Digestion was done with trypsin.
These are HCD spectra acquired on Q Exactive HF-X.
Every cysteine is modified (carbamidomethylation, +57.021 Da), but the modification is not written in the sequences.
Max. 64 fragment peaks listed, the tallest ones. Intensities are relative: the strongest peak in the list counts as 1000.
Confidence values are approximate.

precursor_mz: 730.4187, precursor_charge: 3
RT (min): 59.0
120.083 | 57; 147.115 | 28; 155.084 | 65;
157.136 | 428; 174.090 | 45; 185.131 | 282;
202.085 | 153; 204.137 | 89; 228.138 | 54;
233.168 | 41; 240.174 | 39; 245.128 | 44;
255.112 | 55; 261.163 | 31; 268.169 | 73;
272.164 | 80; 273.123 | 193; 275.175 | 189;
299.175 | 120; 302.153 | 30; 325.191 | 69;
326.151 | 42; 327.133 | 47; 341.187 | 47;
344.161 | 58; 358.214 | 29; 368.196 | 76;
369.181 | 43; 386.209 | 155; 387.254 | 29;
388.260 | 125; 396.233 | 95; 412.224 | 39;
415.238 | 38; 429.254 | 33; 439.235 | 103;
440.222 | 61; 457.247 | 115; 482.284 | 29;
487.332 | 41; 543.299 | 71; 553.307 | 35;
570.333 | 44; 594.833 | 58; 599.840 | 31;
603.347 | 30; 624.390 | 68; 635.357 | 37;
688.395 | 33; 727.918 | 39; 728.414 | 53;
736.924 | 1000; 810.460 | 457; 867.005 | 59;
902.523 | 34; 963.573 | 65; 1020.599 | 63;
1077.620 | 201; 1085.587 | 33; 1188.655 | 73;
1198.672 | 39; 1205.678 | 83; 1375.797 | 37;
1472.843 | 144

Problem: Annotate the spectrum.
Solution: 120.083 F immonium, 147.115 y1, 155.084 internal PG, 157.136 a2, 174.090 internal NS-CO, 185.131 b2, 202.085 internal NS, 204.137 y2, 228.138 internal LN, 233.168 internal IF-CO, 255.112 internal NSA-H2O, 261.163 internal IF, 268.169 internal PGI, 272.164 internal SAI, 273.123 internal NSA, 275.175 y3, 299.175 b3, 302.153 internal FPG, 325.191 internal GGPL, 358.214 a4, 368.196 b4-H2O, 369.181 b4-NH3, 386.209 b4, 388.260 y4, 415.238 internal IFPG, 429.254 a5, 439.235 b5-H2O, 440.222 b5-NH3, 457.247 b5, 487.332 y5, 553.307 b6-NH3, 570.333 b6, 594.833 y12-NH3^2, 603.347 y12^2, 624.390 y6, 688.395 y14^2, 727.918 y15-H2O^2, 728.414 y15-NH3^2, 736.924 y15^2, 810.460 y16^2, 867.005 y17^2, 902.523 y18^2, 963.573 y9, 1020.599 y10, 1077.620 y11, 1188.655 y12-NH3, 1205.678 y12, 1375.797 y14, 1472.843 y15

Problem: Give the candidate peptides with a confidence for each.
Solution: ALNSAIFPGIQGGPLEHVIAGK
Assignment confidence: 0.99

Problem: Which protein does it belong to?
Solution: Serine hydroxymethyltransferase (glyA, A0AAW8R6U3, Carnobacterium divergens), residues 244 to 265 (other genes whose proteins hold it: 1).

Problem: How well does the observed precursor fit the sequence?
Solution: Calc. m/z 730.4074, error +15.4 ppm.

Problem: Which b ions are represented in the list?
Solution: b2, b3, b4, b5 and b6.